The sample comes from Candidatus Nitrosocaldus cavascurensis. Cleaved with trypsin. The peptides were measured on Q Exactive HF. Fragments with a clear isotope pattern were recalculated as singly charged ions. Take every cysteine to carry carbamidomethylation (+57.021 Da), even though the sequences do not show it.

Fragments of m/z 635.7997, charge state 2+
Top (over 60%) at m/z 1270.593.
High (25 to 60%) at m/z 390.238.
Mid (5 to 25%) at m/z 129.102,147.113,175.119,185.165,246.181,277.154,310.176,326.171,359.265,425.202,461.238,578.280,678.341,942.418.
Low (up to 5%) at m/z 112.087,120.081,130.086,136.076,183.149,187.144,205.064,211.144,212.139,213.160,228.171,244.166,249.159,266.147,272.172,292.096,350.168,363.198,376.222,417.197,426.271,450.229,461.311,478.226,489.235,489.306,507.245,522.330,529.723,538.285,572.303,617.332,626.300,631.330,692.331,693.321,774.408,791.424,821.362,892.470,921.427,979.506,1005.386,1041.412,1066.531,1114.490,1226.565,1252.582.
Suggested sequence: M[Oxidation]GSSTISIDTSR
Certainty: 90%
Mods: oxidation on M1; Molecular formula: C49H87N15O22S; Calculated mass: 1269.5871 Da; Intensity explained: 37%; Bond coverage: 8 of 11; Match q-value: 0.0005; Protein: Putative subtilase family protein (NCAV_0189, A0A2K5AP55); Protein positions: 1532-1543; Stretches of unproven order: M1-G2, S7-I8, T10-S11
What each peak is: [(112.09, "immonium R-NH3"), (175.12, "y(1)"), (205.06, "b(2)"), (292.10, "b(3)"), (363.20, "y(3)"), (478.23, "y(4)"), (678.34, "y(6)"), (791.42, "y(7)"), (892.47, "y(8)"), (979.51, "y(9)"), (1066.53, "y(10)"), (1270.59, "precursor")]